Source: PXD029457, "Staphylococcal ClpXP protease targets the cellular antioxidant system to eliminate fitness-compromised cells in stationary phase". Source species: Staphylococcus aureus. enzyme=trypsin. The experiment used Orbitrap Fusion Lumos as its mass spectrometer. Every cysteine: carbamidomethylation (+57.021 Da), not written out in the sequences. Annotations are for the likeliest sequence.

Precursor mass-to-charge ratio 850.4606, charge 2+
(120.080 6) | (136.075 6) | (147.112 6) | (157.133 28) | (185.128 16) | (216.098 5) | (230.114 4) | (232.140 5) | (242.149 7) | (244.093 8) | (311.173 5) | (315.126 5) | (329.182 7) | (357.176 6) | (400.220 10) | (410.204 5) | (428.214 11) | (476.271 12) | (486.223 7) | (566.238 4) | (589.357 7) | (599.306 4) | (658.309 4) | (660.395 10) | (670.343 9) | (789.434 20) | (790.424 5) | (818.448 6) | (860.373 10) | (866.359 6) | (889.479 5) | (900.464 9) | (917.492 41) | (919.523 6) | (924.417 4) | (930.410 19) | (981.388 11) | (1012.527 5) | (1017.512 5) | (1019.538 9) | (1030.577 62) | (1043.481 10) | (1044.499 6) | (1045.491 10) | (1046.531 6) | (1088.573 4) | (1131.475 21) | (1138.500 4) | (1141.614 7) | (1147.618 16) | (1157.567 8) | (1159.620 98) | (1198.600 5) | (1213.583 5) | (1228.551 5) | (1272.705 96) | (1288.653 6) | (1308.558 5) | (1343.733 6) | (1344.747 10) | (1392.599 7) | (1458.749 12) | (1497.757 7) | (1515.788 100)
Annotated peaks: 147.11: y1, 157.13: a2, 185.13: b2, 242.15: b3, 244.09: internal GN[Deamidated]A, 329.18: a4, 357.18: b4, 400.22: a5, 410.20: b5-H2O, 428.21: b5, 476.27: y4, 589.36: y5, 660.40: y6, 670.34: b7, 789.43: y7, 900.46: y8-NH3, 917.49: y8, 1030.58: y9, 1141.61: y10-H2O, 1159.62: y10, 1272.71: y11, 1343.73: y12, 1344.75: y12 iso1, 1515.79: y14
Candidate: AIGN[Deamidated]ALELQEAIDTLK (confidence 99%)
Modifications: deamidation on N4
Formula: C74H126N18O27
Calculated monoisotopic mass: 1698.9040 Da
Cleavages seen: 12 of 15
Taxon: Staphylococcus aureus
Residues whose order the peaks leave open: A1-I2, D13-L15